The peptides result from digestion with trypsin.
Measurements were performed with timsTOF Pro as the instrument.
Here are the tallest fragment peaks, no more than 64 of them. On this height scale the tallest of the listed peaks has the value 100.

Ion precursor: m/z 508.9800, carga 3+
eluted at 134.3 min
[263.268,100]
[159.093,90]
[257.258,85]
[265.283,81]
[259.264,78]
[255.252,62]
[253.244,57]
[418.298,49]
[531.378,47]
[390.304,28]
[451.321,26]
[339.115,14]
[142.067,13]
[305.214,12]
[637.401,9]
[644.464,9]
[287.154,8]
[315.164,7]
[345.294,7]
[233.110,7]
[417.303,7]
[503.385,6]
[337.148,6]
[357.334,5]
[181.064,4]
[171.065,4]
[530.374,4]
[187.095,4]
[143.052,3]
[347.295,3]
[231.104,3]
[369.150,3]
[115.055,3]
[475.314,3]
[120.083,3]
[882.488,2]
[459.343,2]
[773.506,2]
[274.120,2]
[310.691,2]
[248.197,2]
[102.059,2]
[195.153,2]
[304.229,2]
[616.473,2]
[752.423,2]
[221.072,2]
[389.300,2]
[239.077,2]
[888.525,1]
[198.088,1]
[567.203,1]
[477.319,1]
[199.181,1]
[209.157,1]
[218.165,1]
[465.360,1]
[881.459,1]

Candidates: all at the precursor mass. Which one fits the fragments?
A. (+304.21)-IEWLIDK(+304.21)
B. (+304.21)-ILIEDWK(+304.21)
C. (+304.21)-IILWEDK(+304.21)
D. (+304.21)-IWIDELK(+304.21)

B - (+304.21)-ILIEDWK(+304.21). How many b and y ions match? 2 for A, 9 for B, 5 for C and 2 for D.

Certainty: 0.99
Ions assigned: Imm-W (159.093) | intact tag (305.214) | y2-NH3++ (310.691) | a1+ (390.304) | b1+ (418.298) | y1+ (451.321) | a2+ (503.385) | b2+ (531.378) | a3+ (616.473) | y2+ (637.401) | b3+ (644.464) | y3+ (752.423) | b4+ (773.506) | y4+ (881.459) | b5+ (888.525)